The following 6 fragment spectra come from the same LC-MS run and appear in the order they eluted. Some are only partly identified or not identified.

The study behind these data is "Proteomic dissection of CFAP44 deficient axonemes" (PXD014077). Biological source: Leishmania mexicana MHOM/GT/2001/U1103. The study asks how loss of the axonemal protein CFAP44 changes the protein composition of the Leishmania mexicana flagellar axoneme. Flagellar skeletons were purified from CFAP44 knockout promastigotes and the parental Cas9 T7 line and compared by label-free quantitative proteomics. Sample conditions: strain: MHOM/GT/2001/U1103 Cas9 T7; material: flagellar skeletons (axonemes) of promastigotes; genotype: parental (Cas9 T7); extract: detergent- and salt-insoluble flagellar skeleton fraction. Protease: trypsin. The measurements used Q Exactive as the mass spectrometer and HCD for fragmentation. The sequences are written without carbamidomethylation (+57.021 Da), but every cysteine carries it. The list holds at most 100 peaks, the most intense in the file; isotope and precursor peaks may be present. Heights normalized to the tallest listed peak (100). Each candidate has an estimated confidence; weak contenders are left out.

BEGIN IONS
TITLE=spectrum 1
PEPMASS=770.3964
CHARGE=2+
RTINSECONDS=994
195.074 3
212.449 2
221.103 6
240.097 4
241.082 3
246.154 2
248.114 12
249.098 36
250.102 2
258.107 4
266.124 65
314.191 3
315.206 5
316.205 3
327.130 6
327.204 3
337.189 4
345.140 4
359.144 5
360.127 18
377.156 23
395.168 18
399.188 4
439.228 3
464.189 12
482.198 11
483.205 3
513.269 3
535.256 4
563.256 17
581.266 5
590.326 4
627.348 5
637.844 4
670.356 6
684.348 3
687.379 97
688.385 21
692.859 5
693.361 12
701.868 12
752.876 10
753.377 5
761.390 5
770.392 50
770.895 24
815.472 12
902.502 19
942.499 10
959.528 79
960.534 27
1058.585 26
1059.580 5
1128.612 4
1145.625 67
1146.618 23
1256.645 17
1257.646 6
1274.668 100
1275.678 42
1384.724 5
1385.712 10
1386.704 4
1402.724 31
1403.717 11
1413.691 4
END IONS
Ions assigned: 240.097 [int(QE-H2O)]; 246.154 [y2+]; 248.114 [b2-H2O+]; 249.098 [b2-NH3+]; 250.102 [b2-NH3+ isotope]; 258.107 [int(QE)]; 266.124 [b2+]; 327.130 [int(QES-H2O)]; 345.140 [int(QES)]; 377.156 [b3-H2O+]; 395.168 [b3+]; 464.189 [b4-H2O+]; 482.198 [b4+]; 483.205 [b4+ isotope]; 513.269 [int(PGSLSA)]; 563.256 [b5-H2O+]; 581.266 [b5+]; 590.326 [y6+]; 637.844 [y13++]; 670.356 [y7-NH3+]; 687.379 [y7+]; 688.385 [y7+ isotope]; 692.859 [y14-H2O++]; 693.361 [y14-NH3++]; 701.868 [y14++]; 761.390 [parent-H2O++]; 770.392 [parent++]; 770.895 [parent++ isotope]; 815.472 [y8+]; 902.502 [y9+]; 942.499 [y10-NH3+]; 959.528 [y10+]; 960.534 [y10+ isotope]; 1058.585 [y11+]; 1059.580 [y11+ isotope]; 1128.612 [y12-NH3+]; 1145.625 [y12+]; 1256.645 [y13-H2O+]; 1257.646 [y13-H2O+ isotope]; 1274.668 [y13+]; 1275.678 [y13+ isotope]; 1384.724 [y14-H2O+]; 1385.712 [y14-NH3+]; 1386.704 [y14-NH3+ isotope]; 1402.724 [y14+]; 1403.717 [y14+ isotope]
Possible identities: {"HQESVGSKPGSLSAR": "confident, 99%"}
Theoretical neutral mass: 1538.7801 Da

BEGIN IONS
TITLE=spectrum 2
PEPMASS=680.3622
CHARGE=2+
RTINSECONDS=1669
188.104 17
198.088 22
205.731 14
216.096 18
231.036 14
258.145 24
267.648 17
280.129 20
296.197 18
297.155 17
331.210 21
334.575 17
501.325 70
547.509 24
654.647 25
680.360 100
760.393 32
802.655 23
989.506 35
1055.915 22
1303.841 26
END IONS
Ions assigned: 258.145 [b3+]; 331.210 [y3+]; 680.360 [parent++]; 760.393 [y7+]; 989.506 [y9+]
Possible identities: {"SAVLTQQTAEGVR": "fairly confident, 90%"}
Theoretical neutral mass: 1358.7154 Da

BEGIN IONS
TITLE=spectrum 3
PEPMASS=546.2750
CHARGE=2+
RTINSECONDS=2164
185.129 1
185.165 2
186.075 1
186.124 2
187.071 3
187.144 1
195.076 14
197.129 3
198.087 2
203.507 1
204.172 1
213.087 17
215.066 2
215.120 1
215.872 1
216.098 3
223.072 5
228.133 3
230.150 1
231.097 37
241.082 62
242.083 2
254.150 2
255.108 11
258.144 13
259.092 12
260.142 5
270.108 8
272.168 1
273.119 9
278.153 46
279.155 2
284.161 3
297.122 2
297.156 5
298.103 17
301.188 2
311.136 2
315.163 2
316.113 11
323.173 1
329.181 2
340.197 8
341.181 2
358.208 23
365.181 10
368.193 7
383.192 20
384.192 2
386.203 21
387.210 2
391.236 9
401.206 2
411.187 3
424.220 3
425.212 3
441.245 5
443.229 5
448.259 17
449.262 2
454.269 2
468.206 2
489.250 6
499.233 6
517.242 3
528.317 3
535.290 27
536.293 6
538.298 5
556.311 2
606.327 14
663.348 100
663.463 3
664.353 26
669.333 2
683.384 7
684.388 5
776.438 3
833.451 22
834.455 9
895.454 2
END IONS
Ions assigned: 187.071 [int(EG)]; 198.087 [int(GAS-H2O)]; 216.098 [int(GAS)]; 228.133 [int(GIG)]; 231.097 [a2+]; 241.082 [b2-H2O+]; 242.083 [b2-H2O+ isotope]; 258.144 [int(SGL)]; 259.092 [b2+]; 260.142 [y2-H2O+]; 273.119 [int(GASG)]; 278.153 [y2+]; 279.155 [y2+ isotope]; 298.103 [b3-H2O+]; 316.113 [b3+]; 323.173 [y7-H2O++]; 329.181 [int(IGAS)]; 391.236 [y3+]; 411.187 [b4-H2O+]; 448.259 [y4+]; 449.262 [y4+ isotope]; 468.206 [b5-H2O+]; 535.290 [y5+]; 536.293 [y5+ isotope]; 606.327 [y6+]; 663.348 [y7+]; 664.353 [y7+ isotope]; 776.438 [y8+]; 833.451 [y9+]; 834.455 [y9+ isotope]
Possible identities: {"EEGIGASGLMK": "confident, 99%"}
Theoretical neutral mass: 1090.5329 Da

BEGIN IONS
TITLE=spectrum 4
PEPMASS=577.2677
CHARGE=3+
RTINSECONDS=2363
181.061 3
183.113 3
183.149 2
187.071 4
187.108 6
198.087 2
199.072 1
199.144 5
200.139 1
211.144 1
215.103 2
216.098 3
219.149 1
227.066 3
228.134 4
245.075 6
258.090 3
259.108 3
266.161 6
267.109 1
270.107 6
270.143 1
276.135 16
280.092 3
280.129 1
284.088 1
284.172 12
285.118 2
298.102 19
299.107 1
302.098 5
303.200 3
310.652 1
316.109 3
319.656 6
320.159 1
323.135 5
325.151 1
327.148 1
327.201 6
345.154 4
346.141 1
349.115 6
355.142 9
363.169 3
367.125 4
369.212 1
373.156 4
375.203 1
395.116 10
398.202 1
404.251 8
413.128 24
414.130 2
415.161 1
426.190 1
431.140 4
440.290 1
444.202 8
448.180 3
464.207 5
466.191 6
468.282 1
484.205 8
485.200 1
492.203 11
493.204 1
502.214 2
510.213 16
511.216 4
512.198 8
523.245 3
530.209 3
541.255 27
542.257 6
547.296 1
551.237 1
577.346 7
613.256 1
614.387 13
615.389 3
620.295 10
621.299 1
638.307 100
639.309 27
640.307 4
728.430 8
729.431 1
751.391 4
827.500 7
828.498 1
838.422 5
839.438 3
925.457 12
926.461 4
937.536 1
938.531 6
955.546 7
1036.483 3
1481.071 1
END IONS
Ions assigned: 183.149 [int(LP-CO)]; 187.071 [b2+]; 187.108 [int(DV-CO)]; 198.087 [int(QS-H2O)]; 211.144 [int(LP)]; 215.103 [int(DV)]; 216.098 [int(QS)]; 227.066 [int(ED-H2O)]; 245.075 [int(ED)]; 258.090 [int(PC)]; 266.161 [y2-H2O+]; 276.135 [int(FQ)]; 284.088 [int(GED-H2O)]; 284.172 [y2+]; 298.102 [b3-H2O+]; 299.107 [b3-H2O+ isotope]; 302.098 [int(GED)]; 319.656 [y5++]; 320.159 [y5++ isotope]; 345.154 [int(FQS-H2O)]; 355.142 [int(PPC)]; 363.169 [int(FQS)]; 375.203 [int(VFQ)]; 413.128 [b4-H2O+]; 414.130 [b4-H2O+ isotope]; 426.190 [y3-H2O+]; 431.140 [b4+]; 444.202 [y3+]; 492.203 [int(PPCH)]; 493.204 [int(PPCH) isotope]; 502.214 [a5+]; 512.198 [b5-H2O+]; 523.245 [y4-H2O+]; 530.209 [b5+]; 541.255 [y4+]; 542.257 [y4+ isotope]; 638.307 [y5+]; 639.309 [y5+ isotope]; 640.307 [y5+ 2nd isotope]; 751.391 [y6+]; 838.422 [y7+]; 925.457 [y8+]; 926.461 [y8+ isotope]; 1036.483 [y9-NH3+]
Possible identities: {"EGEDVFQSSLPPCHK": "confident, 99%"}
Theoretical neutral mass: 1728.7777 Da

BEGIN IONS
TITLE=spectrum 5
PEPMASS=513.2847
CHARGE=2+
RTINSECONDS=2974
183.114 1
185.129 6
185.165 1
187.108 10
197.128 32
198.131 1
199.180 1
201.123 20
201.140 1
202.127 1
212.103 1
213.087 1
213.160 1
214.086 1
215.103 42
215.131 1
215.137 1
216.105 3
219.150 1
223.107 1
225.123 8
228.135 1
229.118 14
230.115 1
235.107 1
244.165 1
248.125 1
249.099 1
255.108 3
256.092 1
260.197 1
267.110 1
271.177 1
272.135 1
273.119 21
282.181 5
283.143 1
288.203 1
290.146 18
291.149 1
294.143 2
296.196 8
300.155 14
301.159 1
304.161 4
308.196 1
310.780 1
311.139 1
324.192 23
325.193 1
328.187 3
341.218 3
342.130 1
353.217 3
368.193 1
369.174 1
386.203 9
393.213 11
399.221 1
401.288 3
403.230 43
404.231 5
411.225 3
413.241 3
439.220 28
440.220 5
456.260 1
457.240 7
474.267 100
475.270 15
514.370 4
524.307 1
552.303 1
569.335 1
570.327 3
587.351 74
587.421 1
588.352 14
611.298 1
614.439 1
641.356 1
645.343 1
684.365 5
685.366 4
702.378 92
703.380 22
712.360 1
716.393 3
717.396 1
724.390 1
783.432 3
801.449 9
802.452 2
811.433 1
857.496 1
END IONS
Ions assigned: 185.165 [int(LV-CO)]; 187.108 [int(VD-CO)]; 197.128 [a2+]; 198.131 [a2+ isotope]; 201.123 [int(DL-CO)]; 202.127 [int(DL-CO) isotope]; 213.160 [int(LV)]; 215.103 [int(VD)]; 216.105 [int(VD) isotope]; 225.123 [b2+]; 229.118 [int(DL)]; 296.196 [a3+]; 300.155 [int(EAV)]; 301.159 [int(EAV) isotope]; 324.192 [b3+]; 325.193 [b3+ isotope]; 328.187 [int(LVD)]; 411.225 [a4+]; 413.241 [int(LEAV)]; 439.220 [b4+]; 440.220 [b4+ isotope]; 456.260 [y4-H2O+]; 457.240 [y4-NH3+]; 474.267 [y4+]; 475.270 [y4+ isotope]; 524.307 [a5+]; 552.303 [b5+]; 569.335 [y5-H2O+]; 570.327 [y5-NH3+]; 587.351 [y5+]; 588.352 [y5+ isotope]; 684.365 [y6-H2O+]; 685.366 [y6-H2O+ isotope]; 702.378 [y6+]; 703.380 [y6+ isotope]; 783.432 [y7-H2O+]; 801.449 [y7+]; 802.452 [y7+ isotope]
Possible identities: {"(pyro)-QLVDLEAVR": "leaning, 70%"}

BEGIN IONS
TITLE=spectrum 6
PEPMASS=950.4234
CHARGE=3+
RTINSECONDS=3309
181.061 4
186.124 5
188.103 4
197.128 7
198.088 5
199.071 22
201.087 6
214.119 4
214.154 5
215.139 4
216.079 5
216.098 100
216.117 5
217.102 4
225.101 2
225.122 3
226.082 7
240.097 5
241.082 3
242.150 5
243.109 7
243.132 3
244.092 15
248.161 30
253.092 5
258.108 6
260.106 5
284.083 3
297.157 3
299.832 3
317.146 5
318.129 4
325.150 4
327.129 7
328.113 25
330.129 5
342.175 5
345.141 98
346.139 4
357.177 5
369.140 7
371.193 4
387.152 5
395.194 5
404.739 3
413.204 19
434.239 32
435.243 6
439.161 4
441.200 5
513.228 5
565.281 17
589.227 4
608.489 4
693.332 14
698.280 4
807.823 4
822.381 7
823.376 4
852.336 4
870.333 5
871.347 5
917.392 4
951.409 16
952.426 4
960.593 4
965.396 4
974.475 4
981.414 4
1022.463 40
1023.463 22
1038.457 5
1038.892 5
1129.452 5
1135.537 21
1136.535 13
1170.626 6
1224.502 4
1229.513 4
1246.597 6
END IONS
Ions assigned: 186.124 [int(NV-CO)]; 188.103 [a2+]; 198.088 [b2-H2O+]; 199.071 [b2-NH3+]; 201.087 [int(AE)]; 214.119 [int(NV)]; 214.154 [int(IQ-CO)]; 215.139 [int(EI-CO)]; 216.098 [b2+]; 217.102 [b2+ isotope]; 225.122 [int(EI-H2O)]; 226.082 [int(NE-H2O)]; 240.097 [int(EQ-H2O)]; 242.150 [int(IQ)]; 243.109 [int(QN)]; 243.132 [int(EI)]; 244.092 [int(NE)]; 248.161 [y2+]; 253.092 [int(HD)]; 258.108 [int(EQ)]; 260.106 [int(MQ)]; 317.146 [a3+]; 318.129 [int(MW)]; 327.129 [b3-H2O+]; 328.113 [b3-NH3+]; 330.129 [int(AEE)]; 342.175 [int(QNV)]; 345.141 [b3+]; 357.177 [int(NEI)]; 369.140 [int(EEQ-H2O)]; 371.193 [int(EIQ)]; 387.152 [int(EEQ)]; 434.239 [y3+]; 435.243 [y3+ isotope]; 441.200 [b4-NH3+]; 565.281 [y4+]; 693.332 [y5+]; 822.381 [y6+]; 981.414 [y16-H2O++]; 1022.463 [y8+]; 1023.463 [y8+ isotope]; 1135.537 [y9+]; 1136.535 [y9+ isotope]
Possible identities: {"TNEIQNVAM(ox)HDGEMQIAEEQMWTK": "tentative, 45%", "TNEIQNVAMHDGEM(ox)QIAEEQMWTK": "tentative, 45%"}
Positional isomers that this scan does not fully resolve.